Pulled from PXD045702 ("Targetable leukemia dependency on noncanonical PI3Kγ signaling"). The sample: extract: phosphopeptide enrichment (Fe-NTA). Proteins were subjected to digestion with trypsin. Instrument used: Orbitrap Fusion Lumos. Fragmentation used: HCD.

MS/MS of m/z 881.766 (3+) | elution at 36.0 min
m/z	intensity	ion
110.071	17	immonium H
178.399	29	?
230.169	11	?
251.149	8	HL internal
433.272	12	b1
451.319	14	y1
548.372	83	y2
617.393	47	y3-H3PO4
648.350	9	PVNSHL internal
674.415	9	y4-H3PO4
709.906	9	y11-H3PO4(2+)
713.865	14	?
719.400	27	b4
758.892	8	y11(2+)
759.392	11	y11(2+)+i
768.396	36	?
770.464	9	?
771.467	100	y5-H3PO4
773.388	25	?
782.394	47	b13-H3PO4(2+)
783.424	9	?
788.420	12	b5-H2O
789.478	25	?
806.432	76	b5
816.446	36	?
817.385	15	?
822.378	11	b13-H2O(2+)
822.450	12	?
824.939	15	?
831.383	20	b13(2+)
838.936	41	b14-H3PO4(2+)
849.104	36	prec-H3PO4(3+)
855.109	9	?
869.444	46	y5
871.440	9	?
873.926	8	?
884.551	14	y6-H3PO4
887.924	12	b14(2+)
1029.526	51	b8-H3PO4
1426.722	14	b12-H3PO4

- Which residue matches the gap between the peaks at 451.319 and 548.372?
  Delta = 97.053; match: proline (P) (residue mass 97.053).

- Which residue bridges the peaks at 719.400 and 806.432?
  For a gap of 87.032, the match is serine (S), with residue mass 87.032.

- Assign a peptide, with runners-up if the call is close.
  [TMTpro]-QNTASPGS[Phospho]PVNSHLPGS[Phospho]PK[TMTpro]
ID confidence: 0.98

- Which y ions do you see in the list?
  y1, y2, y5 and y11.

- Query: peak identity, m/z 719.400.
  For m/z 719.400, the assignment is b4: the first 4 residues (QNTA), charge 1+.

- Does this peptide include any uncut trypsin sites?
  None.

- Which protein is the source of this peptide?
  PH and SEC7 domain-containing protein 4 (PSD4, Q8NDX1), residues 127 to 145.